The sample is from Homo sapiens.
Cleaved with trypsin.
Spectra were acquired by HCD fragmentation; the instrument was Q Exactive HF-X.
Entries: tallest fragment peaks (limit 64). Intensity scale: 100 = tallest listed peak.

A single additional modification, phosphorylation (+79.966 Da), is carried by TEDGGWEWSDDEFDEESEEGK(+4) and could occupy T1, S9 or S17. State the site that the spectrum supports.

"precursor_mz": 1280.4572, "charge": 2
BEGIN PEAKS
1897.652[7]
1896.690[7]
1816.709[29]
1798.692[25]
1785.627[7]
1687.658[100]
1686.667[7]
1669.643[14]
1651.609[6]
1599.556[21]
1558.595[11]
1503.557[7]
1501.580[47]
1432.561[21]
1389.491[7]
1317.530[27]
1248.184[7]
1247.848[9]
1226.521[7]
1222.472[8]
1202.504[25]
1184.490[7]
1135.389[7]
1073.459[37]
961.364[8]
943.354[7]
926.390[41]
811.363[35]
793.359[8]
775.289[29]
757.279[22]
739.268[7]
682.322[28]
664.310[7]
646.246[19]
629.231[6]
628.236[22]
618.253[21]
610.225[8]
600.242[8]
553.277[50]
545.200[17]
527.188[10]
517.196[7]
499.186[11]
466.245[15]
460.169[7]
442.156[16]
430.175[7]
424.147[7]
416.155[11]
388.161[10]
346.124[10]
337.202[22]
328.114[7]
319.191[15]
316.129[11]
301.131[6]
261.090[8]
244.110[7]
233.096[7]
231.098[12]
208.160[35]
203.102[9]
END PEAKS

Take b6 at 646.246, b7 at 775.289 and y13 at 1599.556: this evidence fits S9 and not T1. Putting the modification on S9 matches y5 at 553.277, y8 at 926.390 and y9 at 1073.459; putting it on S17 does not. It sits on S9: TEDGGWEWS(ph)DDEFDEESEEGK(+4).

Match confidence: near certain, 99%
Interpreted peaks:
* 203.102 = a2
* 208.160 = y2
* 231.098 = b2
* 244.110 = GW internal
* 301.131 = GGW internal
* 316.129 = WE internal
* 319.191 = y3-H2O
* 328.114 = b3-H2O
* 337.202 = y3
* 346.124 = b3
* 416.155 = DGGW internal
* 430.175 = GGWE internal
* 442.156 = b5-H2O
* 460.169 = b5
* 466.245 = y4
* 553.277 = y5
* 618.253 = a6
* 628.236 = b6-H2O
* 646.246 = b6
* 664.310 = y6-H2O
* 682.322 = y6
* 757.279 = b7-H2O
* 775.289 = b7
* 793.359 = y7-H2O
* 811.363 = y7
* 926.390 = y8
* 943.354 = b8-H2O
* 961.364 = b8
* 1073.459 = y9
* 1184.490 = y10-H2O
* 1202.504 = y10
* 1317.530 = y11
* 1389.491 = b12-H3PO4
* 1432.561 = y12
* 1501.580 = y13-H3PO4
* 1599.556 = y13
* 1687.658 = y14-H3PO4
* 1785.627 = y14
* 1816.709 = y15-H3PO4
* 1897.652 = y15-NH3